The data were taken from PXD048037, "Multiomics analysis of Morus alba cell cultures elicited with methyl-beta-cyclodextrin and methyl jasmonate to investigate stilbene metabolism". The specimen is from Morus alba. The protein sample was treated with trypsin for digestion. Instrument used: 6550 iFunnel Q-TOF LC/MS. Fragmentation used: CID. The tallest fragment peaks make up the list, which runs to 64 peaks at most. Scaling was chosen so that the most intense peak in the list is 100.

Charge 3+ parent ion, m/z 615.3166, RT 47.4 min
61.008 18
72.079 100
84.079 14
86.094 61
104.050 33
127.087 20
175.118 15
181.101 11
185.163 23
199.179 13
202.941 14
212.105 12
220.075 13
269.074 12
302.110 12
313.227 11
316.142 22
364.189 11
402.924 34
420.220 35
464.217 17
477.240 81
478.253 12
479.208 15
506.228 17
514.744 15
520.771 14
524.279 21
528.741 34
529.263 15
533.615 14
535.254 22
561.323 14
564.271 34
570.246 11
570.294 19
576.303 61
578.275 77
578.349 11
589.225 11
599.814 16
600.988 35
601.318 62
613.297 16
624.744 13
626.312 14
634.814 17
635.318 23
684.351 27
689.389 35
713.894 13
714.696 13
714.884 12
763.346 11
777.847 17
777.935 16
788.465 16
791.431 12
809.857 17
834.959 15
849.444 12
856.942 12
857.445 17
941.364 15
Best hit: [+43.0058]-MDKSTVHDVVLVGGSTR, likely; MDK[+43.0058]STVHDVVLVGGSTR, unlikely
Positional isomers that this scan does not fully resolve.
Observed mass: 1842.928 Da
Peak annotations for the leading candidate:
175.118: y(1)+
420.220: y(4)+
477.240: y(5)+
576.303: y(6)+
689.389: y(7)+
788.465: y(8)+
713.894: y(14)++
777.935: y(15)++
479.208: b(8)++
528.741: b(9)++
578.275: b(10)++
634.814: b(11)++
684.351: b(12)++
589.225: b(5)-NH3+
626.312: b(11)-NH3++
72.079: imm. V
86.094: imm. L/I
104.050: imm. M
635.318: b(11)++ iso1